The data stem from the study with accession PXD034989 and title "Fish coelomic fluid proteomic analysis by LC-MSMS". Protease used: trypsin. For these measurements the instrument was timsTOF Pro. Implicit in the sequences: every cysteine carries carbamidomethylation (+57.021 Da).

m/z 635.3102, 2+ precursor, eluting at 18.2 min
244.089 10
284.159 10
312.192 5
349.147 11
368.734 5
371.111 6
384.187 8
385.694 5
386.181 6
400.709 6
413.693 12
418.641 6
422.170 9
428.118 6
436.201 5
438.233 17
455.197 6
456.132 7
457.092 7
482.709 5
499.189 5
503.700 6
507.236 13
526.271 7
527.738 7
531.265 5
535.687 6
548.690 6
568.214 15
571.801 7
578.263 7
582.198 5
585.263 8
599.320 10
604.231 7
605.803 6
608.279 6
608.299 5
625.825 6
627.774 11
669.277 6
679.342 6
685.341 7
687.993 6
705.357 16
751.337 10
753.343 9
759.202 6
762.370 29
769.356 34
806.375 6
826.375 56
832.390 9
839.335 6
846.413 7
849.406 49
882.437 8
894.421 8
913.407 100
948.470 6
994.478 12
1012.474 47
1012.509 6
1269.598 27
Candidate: TGVVSGPM[Oxidation]SQYK
Conf.: 0.90
Molecular formula: C54H88N14O19S; Theoretical neutral mass: 1268.6071 Da; Error: -1.0 ppm; Share of listed intensity explained: 47%; Bonds covered: 5 of 11; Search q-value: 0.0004; Observed mass: 1268.606 Da; Residues whose order the peaks leave open: T1-V3, P7-S9, Q10-K12
Peak annotations:
  413.693 y7(2+)
  438.233 y3
  608.299 y5-CH4SO
  705.357 y6-CH4SO
  751.337 y6-H2O
  769.356 y6
  826.375 y7
  832.390 b9
  849.406 y8-CH4SO
  913.407 y8
  994.478 y9-H2O
  1012.474 y9